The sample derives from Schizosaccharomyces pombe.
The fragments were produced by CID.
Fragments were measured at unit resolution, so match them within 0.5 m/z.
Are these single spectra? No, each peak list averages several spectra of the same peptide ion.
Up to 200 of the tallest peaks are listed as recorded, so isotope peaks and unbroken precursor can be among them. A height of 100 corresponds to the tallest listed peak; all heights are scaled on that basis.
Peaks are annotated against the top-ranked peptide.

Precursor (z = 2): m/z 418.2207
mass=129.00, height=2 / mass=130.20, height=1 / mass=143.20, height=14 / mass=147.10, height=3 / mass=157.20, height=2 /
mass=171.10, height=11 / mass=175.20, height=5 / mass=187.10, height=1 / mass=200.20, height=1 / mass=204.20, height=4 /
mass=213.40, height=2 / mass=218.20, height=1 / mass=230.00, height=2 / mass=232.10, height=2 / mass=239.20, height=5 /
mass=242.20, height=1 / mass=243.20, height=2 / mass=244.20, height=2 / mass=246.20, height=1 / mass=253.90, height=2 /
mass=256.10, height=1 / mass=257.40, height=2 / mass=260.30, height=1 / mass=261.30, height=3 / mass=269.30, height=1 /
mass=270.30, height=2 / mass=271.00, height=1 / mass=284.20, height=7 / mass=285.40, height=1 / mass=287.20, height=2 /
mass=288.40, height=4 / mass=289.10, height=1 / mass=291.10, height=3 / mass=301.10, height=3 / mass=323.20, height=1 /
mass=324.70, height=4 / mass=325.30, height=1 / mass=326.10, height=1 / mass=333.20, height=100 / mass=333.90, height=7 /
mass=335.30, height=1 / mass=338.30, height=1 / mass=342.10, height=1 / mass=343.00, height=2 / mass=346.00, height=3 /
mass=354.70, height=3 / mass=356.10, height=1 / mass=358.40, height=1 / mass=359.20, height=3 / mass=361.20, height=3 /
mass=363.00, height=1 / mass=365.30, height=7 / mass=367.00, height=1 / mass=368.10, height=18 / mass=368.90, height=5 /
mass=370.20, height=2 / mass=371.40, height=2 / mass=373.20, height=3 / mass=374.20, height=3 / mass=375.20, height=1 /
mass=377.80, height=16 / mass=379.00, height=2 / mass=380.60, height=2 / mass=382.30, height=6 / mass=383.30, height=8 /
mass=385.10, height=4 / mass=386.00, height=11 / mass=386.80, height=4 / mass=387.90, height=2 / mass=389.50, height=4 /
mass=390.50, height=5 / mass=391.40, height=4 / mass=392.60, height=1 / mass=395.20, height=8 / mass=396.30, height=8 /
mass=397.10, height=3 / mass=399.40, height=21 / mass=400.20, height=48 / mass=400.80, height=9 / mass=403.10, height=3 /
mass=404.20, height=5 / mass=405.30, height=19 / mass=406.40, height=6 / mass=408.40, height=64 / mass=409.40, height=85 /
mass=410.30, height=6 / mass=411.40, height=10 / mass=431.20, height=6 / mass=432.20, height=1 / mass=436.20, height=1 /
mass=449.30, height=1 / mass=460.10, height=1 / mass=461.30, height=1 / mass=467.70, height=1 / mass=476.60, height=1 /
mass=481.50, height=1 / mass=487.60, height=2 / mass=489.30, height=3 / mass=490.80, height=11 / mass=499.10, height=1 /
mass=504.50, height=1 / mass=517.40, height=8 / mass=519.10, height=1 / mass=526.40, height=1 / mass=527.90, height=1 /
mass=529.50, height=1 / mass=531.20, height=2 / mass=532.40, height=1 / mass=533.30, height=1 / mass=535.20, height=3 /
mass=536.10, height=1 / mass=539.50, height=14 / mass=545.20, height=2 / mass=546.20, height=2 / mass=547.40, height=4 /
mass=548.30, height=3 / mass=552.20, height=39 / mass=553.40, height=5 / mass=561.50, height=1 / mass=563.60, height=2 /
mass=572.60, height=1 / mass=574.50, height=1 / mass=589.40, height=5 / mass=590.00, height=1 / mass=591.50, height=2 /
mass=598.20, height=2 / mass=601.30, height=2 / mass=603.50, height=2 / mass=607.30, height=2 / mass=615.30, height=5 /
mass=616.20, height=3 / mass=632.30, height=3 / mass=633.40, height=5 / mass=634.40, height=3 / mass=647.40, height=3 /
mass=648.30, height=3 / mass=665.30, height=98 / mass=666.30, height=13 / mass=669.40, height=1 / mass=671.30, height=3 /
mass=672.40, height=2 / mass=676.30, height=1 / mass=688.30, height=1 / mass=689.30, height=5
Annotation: 143.20 a2, 147.10 y1, 171.10 b2, 204.20 y2, 284.20 b3, 291.10 y3, 333.20 y6^2+, 405.30 y4, 406.40 y4 iso1, 409.40 prec-H2O^2+, 431.20 b4, 432.20 b4 iso1, 535.20 y5-NH3, 536.10 y5-NH3 iso1, 545.20 b5, 552.20 y5, 615.30 b6-NH3, 632.30 b6, 648.30 y6-NH3, 665.30 y6, 666.30 y6 iso1, 671.30 b7-H2O, 689.30 b7
Putative IDs:
1) GIIM[Oxidation]NSGK	low, 50%
2) GLIM[Oxidation]NSGK	low, 50%
Leucine and isoleucine cannot be told apart here.